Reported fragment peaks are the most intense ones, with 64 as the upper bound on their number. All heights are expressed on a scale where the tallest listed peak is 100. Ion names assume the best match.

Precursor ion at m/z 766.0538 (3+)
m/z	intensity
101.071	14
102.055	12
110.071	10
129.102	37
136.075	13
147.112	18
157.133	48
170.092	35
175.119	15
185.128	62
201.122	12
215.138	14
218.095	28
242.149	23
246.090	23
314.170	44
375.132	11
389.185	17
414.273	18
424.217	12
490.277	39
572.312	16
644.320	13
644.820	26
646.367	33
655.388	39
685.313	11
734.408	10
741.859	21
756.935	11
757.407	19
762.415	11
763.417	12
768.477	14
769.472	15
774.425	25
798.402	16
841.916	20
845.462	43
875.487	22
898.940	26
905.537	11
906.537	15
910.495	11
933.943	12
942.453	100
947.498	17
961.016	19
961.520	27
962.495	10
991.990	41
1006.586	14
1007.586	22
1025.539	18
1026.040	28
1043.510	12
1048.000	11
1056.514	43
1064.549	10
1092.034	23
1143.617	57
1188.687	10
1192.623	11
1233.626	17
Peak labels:
101.071: imm. Q
102.055: imm. E
157.133: a2
175.119: y1
185.128: b2
201.122: int. SI
314.170: b3
490.277: y4
646.367: y6
685.313: y12(2+)
741.859: y13(2+)
774.425: y7
798.402: y14(2+)
841.916: y15(2+)
845.462: y8
898.940: y16(2+)
910.495: b9-NH3
933.943: y17-NH3(2+)
942.453: y17(2+)
991.990: y18(2+)
1048.000: y19-NH3(2+)
1056.514: y19(2+)
1092.034: y20(2+)
Ranked matches:
#1 LAEVSNSIIDQC(cam)VAQGVPFAR + a sodium ion in place of a proton (+21.982 Da) (site open) (prob. 0.90)

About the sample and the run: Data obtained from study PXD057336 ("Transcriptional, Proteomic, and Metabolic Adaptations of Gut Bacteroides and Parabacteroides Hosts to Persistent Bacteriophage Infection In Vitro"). Proteins were digested with trypsin. Run on Orbitrap Exploris 480, fragmented with HCD.